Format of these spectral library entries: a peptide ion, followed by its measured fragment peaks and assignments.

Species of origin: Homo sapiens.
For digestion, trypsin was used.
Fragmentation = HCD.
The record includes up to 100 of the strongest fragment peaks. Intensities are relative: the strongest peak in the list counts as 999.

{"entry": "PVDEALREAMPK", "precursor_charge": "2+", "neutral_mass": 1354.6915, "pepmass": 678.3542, "peak_mz": [101.108,102.055,104.053,104.605,110.072,113.336,116.071,120.081,120.815,126.055,129.102,130.086,136.076,147.113,157.133,167.020,169.133,173.128,185.164,186.088,197.128,199.180,201.123,213.159,219.153,226.155,228.135,229.118,244.165,299.172,312.155,313.639,322.188,342.207,343.203,375.205,376.186,428.733,432.733,441.199,446.241,450.279,455.734,463.224,483.743,491.255,500.817,507.239,517.905,522.782,525.264,533.042,554.773,563.285,563.779,580.295,605.306,629.326,629.824,635.321,660.353,668.835,669.844,694.356,695.834,709.358,710.366,731.391,733.400,751.362,765.408,766.429,787.393,801.383,810.411,811.410,817.407,844.467,864.446,885.391,910.452,915.505,916.497,925.444,926.440,953.501,964.473,981.504,1012.471,1013.469,1044.550,1062.564,1084.548,1112.540,1126.564,1159.579,1227.599,1258.633], "y": [24,24,37,17,26,17,24,114,17,19,289,125,34,258,76,24,423,77,155,22,165,25,462,219,18,200,28,307,999,22,145,18,31,53,24,21,39,22,24,29,25,124,44,20,21,151,20,100,20,64,28,24,27,35,151,77,28,125,135,25,25,38,72,81,31,33,80,27,37,221,36,24,21,29,73,111,24,37,72,32,27,43,25,35,112,37,67,175,176,345,75,25,221,716,133,326,39,92], "assignment": ["K immonium","E immonium","M immonium","","","","","","","","y1-H2O","y1-NH3","","y1","","","a2","","","","b2","","","","","y2-H2O","","","y2","","b3","","","","","y3","","","","b4","y4","","b8 2+","","","b9 2+","","","","y9 2+","","","","","","y10 2+","b11 2+","","y11 2+","","","","prec-NH3 2+","","","","","y6","","","","","","","","","","y7","","","b8","y8","","","","a9","b9-NH3","b9","","","y9","","a10","b10","","y10","","y11"]}
Confidence: 0.99

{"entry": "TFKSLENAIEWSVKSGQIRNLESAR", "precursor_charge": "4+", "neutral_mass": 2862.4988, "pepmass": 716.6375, "peak_mz": [120.082,129.103,130.066,158.094,159.093,171.114,173.130,175.120,201.124,221.130,243.135,249.125,276.172,299.173,313.026,315.132,333.190,377.220,410.715,428.219,432.236,444.212,446.237,453.590,464.254,486.613,498.225,515.241,515.625,515.958,559.325,571.974,572.319,577.341,577.652,595.354,614.660,615.835,620.666,643.342,650.105,650.349,650.601,650.856,651.346,654.608,654.858,655.107,658.361,671.371,679.883,682.042,682.377,689.363,691.375,691.626,691.875,703.863,705.373,705.623,705.880,706.133,712.135,712.383,712.635,720.054,729.417,757.064,757.395,763.070,764.062,764.419,772.933,800.764,820.419,823.778,824.100,829.776,844.449,857.462,865.974,872.474,874.443,885.474,891.463,906.438,921.491,930.495,987.039,987.538,1004.547,1022.557,1029.466,1071.075,1079.575,1133.594,1135.583,1144.097,1219.071,1219.555], "y": [98,975,116,44,251,38,145,96,76,780,52,192,88,35,42,64,94,99,67,41,45,36,149,44,113,57,37,239,101,109,38,39,133,65,296,49,43,428,153,95,36,59,137,95,60,807,999,836,120,59,553,44,88,49,129,142,152,46,45,79,145,121,152,394,247,155,382,49,117,293,91,101,696,213,63,64,132,885,39,73,829,715,60,57,278,73,110,993,282,377,86,111,157,36,122,139,54,79,40,56], "assignment": ["F immonium","","","y1-NH3","W immonium","","int SL-CO","y1","int SL","a2","int LE","b2","int FK","int NAI","","int ENA","y3","b3","b7 2+","int LENA","","int SLEN","b8 2+","y12 3+","b4","y13 3+","","","y14 3+","y14 3+ 13C","b5-H2O","","y10 2+","b5","y15 3+","","","y11 2+","y16 3+","","","","","","","y23 4+","y23 4+ 13C","y23 4+ 13C2","y17 3+","y12-NH3 2+","y12 2+","y18 3+","y18 3+ 13C","y6","y24 4+","y24 4+ 13C","y24 4+ 13C2","","","","","","prec-H2O 4+","prec-NH3 4+","prec-NH3 4+ 13C","y19 3+","y13 2+","","","y20 3+","","y14-NH3 2+","y14 2+","y21 3+","b7","","","y22 3+","b22 3+","y15-NH3 2+","y15 2+","y23 3+","b8-NH3","","b8","","y24 3+","y16 2+","y17 2+","y17 2+ 13C","b9","y18 2+","","y19-NH3 2+","y19 2+","b10","y20-NH3 2+","y20 2+","",""]}
Confidence: 0.99

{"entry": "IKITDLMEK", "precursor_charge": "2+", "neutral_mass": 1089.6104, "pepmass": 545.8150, "peak_mz": [84.045,84.081,86.097,89.351,101.071,102.055,110.071,120.081,124.039,124.504,127.087,129.102,130.050,130.087,136.076,141.065,147.076,147.113,157.097,159.076,161.678,165.840,175.119,183.112,187.071,189.087,197.163,199.180,201.123,204.134,211.142,215.138,217.082,219.150,221.128,224.175,225.160,226.118,227.175,242.186,249.123,258.144,270.181,276.156,286.139,300.121,303.202,318.127,330.165,355.269,371.194,399.181,407.195,443.247,448.235,480.762,480.829,489.268,504.246,520.279,524.245,561.315,603.316,615.329,635.302,638.832,659.369,660.372,674.402,695.376,727.369,736.351,738.385,806.438,849.437,851.431,977.528,1035.330], "y": [25,221,479,10,14,14,55,62,17,10,13,999,41,16,23,22,80,60,12,83,10,11,17,13,135,14,18,98,18,65,13,13,53,20,127,11,15,19,91,103,38,25,61,51,42,21,19,21,55,47,16,16,51,42,24,23,14,115,14,59,22,65,14,13,85,22,15,21,83,14,53,116,16,65,297,18,19,12], "assignment": ["E-H2O immonium","K-NH3 immonium","L/I immonium","","","E immonium","","","","","","y1-H2O","","y1-NH3","","","","y1","","","","","","","","","","","","","","","","","","b2-H2O","b2-NH3","","","b2","","y2-H2O","","y2","","","","","int ITD","b3","","","y3","int ITDL","","y8-NH3 2+","","y8 2+","","y4","","","","","y5","","","","","","","y6","","","y7","","y8",""]}
Confidence: 0.99